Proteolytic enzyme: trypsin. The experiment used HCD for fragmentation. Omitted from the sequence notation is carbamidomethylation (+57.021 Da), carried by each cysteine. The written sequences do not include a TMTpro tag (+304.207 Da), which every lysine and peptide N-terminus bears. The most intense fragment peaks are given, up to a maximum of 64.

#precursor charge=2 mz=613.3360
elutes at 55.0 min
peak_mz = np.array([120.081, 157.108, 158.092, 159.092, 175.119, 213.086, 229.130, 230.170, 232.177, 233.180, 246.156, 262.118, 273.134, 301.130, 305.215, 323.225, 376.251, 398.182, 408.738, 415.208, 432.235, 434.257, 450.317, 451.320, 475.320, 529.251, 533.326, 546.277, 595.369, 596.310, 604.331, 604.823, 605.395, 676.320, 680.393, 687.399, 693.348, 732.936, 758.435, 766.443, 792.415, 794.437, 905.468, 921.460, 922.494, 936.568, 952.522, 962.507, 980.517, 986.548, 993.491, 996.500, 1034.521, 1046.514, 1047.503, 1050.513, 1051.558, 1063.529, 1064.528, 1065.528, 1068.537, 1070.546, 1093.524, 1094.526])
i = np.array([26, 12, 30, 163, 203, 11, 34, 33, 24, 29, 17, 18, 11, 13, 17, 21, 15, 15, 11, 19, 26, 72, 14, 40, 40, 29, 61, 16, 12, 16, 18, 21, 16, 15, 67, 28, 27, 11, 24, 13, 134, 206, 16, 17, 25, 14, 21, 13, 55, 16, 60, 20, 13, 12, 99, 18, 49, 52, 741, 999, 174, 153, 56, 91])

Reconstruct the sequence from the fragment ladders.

The precursor ion at m/z 613.3360 carries charge 2+, so its neutral mass is 1224.657 Da.

y-ion series, C-terminus onward, starting at 19.018 (water plus a proton):
y1 175.119: +156.101 = R
y2 246.156: +71.037 = A
y3 432.235: +186.079 = W
y4 546.277: +114.042 = N
y5 693.348: +147.071 = F
y6 792.415: +99.067 = V
MH+ exceeds the last y ion by 433.25, corresponding to E with the terminal +304.21

b series, N-terminal end first, starting from the mass of a proton (1.007):
b1 434.257: +433.250 = E with the terminal +304.21
b2 533.326: +99.069 = V
b3 680.393: +147.067 = F
b4 794.437: +114.044 = N
b5 980.517: +186.080 = W
b6 1051.558: +71.041 = A
Difference between MH+ less water and the last b ion: 156.10 = R

The matching sequence is EVFNWAR, which has a calculated mass of 1224.658 Da.

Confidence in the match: high
Annotation:
| m/z | ion |
|---|---|
| 120.081 | immonium F |
| 157.108 | y(1)-H2O+ |
| 158.092 | y(1)-NH3+ |
| 159.092 | immonium W |
| 175.119 | y(1)+ |
| 229.130 | y(2)-NH3+ |
| 246.156 | y(2)+ |
| 305.215 | cleaved tag |
| 415.208 | y(3)-NH3+ |
| 432.235 | y(3)+ |
| 434.257 | b(1)+ |
| 529.251 | y(4)-NH3+ |
| 533.326 | b(2)+ |
| 546.277 | y(4)+ |
| 604.331 | p-H2O++ |
| 604.823 | p-NH3++ |
| 676.320 | y(5)-NH3+ |
| 680.393 | b(3)+ |
| 693.348 | y(5)+ |
| 766.443 | a(4)+ |
| 792.415 | y(6)+ |
| 794.437 | b(4)+ |
| 952.522 | a(5)+ |
| 962.507 | b(5)-H2O+ |
| 980.517 | b(5)+ |
| 1034.521 | b(6)-NH3+ |
| 1051.558 | b(6)+ |